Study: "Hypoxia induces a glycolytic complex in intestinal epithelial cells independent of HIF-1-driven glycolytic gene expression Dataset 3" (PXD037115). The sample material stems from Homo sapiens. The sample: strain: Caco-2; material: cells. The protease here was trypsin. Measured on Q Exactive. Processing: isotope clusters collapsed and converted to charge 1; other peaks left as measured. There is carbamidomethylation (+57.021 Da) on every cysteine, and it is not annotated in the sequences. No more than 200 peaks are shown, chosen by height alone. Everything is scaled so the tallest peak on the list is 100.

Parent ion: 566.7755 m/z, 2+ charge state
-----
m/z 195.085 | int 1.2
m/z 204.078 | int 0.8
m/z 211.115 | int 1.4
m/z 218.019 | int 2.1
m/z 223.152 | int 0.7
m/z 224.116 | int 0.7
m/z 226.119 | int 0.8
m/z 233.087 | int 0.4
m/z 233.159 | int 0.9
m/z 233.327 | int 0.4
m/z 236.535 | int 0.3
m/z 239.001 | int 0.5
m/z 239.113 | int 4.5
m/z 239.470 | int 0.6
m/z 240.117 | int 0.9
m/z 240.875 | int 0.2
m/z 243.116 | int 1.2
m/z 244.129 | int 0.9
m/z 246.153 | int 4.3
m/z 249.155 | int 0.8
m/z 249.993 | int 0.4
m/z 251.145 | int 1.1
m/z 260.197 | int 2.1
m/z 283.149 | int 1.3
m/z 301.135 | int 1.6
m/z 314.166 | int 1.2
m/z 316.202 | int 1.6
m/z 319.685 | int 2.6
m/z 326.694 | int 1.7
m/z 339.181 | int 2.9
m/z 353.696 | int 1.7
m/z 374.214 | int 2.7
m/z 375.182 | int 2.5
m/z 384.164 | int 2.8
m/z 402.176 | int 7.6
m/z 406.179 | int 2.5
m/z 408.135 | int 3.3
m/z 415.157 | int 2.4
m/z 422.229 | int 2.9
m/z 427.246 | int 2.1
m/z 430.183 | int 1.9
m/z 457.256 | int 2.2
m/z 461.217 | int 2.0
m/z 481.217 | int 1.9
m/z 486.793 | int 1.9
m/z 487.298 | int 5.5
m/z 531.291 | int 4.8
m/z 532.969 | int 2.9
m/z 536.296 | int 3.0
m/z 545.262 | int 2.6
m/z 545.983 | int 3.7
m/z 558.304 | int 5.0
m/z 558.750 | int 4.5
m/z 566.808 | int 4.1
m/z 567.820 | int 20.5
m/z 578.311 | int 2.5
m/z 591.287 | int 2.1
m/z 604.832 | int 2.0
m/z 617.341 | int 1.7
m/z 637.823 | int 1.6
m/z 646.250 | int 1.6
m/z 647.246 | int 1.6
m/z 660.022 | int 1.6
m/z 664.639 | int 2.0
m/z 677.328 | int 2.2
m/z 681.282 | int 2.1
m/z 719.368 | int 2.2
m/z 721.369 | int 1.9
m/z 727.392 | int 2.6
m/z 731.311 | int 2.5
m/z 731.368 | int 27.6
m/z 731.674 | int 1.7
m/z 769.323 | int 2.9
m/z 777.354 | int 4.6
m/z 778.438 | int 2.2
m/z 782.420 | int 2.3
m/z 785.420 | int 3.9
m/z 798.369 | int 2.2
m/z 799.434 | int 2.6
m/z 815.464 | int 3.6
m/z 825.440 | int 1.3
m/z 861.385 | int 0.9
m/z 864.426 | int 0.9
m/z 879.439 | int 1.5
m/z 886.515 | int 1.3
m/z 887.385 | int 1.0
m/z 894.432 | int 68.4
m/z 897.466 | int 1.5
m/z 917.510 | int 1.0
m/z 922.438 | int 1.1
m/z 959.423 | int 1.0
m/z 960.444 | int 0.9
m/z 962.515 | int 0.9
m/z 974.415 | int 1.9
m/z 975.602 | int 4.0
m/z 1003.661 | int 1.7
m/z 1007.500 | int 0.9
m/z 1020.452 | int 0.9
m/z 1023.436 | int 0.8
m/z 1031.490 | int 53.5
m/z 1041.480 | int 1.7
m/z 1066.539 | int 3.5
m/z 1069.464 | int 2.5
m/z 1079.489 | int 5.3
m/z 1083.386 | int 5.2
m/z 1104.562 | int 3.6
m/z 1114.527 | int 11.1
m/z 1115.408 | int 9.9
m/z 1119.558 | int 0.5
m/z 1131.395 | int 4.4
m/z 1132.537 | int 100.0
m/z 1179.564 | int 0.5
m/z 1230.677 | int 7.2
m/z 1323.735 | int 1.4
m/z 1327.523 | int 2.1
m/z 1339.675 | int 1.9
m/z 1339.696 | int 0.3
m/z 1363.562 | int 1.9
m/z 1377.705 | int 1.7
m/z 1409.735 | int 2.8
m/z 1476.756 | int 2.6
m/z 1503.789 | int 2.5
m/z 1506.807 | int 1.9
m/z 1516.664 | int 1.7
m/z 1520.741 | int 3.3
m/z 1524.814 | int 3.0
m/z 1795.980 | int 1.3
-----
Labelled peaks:
1132.54	parent+
894.43	y7+
1031.49	y8+
731.37	y6+
402.18	b3+
487.30	y4+
239.11	b2+
246.15	y2+
384.16	b3-H2O+
374.21	y3+
646.25	b5+
211.12	a2+
887.39	b7+
240.12	b2+ 13C
Sequence: THYDELQAR - 98%
Mods: none
Molecular formula: C48H73N15O17
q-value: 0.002
Protein match: Golgin subfamily A member 3 (GOLGA3, Q08378)
Protein positions: 745-753
Organism: Homo sapiens
Precursor neutral mass: 1131.536 Da
Cleavage: one end was not made by the enzyme
Order not shown by the fragments: D4-E5, A8-R9